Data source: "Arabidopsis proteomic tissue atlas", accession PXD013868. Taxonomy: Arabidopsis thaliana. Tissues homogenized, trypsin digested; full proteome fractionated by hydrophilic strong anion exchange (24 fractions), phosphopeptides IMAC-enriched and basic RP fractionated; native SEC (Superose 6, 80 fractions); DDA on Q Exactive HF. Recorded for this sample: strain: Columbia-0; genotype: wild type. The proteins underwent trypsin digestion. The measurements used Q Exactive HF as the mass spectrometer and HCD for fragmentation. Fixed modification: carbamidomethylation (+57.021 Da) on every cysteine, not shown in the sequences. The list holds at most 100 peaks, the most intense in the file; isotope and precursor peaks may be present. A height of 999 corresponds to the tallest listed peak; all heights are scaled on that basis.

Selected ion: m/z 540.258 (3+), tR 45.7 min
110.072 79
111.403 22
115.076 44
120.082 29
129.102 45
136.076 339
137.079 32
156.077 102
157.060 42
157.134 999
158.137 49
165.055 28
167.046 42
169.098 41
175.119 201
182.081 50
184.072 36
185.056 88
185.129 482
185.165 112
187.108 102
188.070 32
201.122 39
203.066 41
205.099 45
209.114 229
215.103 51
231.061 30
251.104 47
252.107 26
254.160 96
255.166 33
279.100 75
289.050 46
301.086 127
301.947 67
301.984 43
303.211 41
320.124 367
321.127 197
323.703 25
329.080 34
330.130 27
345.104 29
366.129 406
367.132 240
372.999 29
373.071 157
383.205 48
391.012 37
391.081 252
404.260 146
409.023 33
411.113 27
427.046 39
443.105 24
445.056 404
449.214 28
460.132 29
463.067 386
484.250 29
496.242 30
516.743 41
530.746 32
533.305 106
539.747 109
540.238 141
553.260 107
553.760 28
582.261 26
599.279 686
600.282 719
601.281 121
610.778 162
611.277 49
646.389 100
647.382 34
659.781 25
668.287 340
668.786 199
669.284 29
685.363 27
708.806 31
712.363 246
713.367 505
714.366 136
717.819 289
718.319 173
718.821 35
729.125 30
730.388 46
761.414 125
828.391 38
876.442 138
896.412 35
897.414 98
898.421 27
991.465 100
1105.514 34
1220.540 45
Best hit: ALVDDNDDDLETKR - 99%
Mods: none
Chemical formula: C65H107N19O29
Theoretical neutral mass: 1617.7482 Da
Measured neutral mass: 1617.752 Da
Order taken from the database: A1-L2
Labelled peaks:
y1+: 175.119
y2+: 303.211
y3+: 404.260
y4+: 533.305
y5+: 646.389
y6+: 761.414
y7+: 876.442
y8+: 991.465
y8++: 496.242
y9+: 1105.514
y9++: 553.260
y10+: 1220.540
y10++: 610.778
y11++: 668.287
y12++: 717.819
b2+: 185.129
a2+: 157.134
VDD internal: 330.130
DDN internal: 345.104
DDND internal: 460.132
a2+ isotope: 158.137
y9++ isotope: 553.760
y10++ isotope: 611.277
y11++ isotope: 668.786
y11++ 2nd isotope: 669.284
y12++ isotope: 718.319
y12++ 2nd isotope: 718.821